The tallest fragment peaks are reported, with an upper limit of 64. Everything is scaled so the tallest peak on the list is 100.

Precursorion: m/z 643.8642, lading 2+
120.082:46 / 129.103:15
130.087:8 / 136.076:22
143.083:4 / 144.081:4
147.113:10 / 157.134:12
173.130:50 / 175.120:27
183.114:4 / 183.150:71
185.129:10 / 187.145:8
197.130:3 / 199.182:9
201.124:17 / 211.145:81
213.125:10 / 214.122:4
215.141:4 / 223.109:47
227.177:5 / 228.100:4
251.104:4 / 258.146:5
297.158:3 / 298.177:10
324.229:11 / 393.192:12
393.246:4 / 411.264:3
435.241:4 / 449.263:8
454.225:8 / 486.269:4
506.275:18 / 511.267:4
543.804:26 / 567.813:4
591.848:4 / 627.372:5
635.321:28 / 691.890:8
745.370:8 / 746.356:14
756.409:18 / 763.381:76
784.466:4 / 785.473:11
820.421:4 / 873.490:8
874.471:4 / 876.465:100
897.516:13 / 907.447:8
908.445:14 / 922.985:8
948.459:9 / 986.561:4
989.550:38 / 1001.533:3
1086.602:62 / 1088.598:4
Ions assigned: 175.12 -> y(1), 393.19 -> y(3), 506.28 -> y(4), 635.32 -> y(5), 763.38 -> y(6), 876.47 -> y(7), 989.55 -> y(8), 1086.60 -> y(9), 543.80 -> y(9)(2+), 201.12 -> b(2), 298.18 -> b(3), 411.26 -> b(4), 745.37 -> y(6)-18, 746.36 -> y(6)-17, 486.27 -> y(8)-18(2+), 183.11 -> b(2)-18, 173.13 -> a(2), 183.15 -> internal LP-28, 199.18 -> internal LI-28, 211.15 -> internal LP, 227.18 -> internal LI, 324.23 -> internal LPL
Possible peptides:
* SLPLIQEISMR (99%)
Mods: none; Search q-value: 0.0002; Order not shown by the fragments: S1-L2, S9-M10

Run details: Biological source: Arabidopsis thaliana. Conditions of this sample: strain: Col-0; genotype: wild type; material: seedlings (cotyledons); treatment: none (no lincomycin); time: 6 days after sowing; extract: soluble protein fraction. Protease: trypsin. Measurements were performed with Q Exactive as the instrument.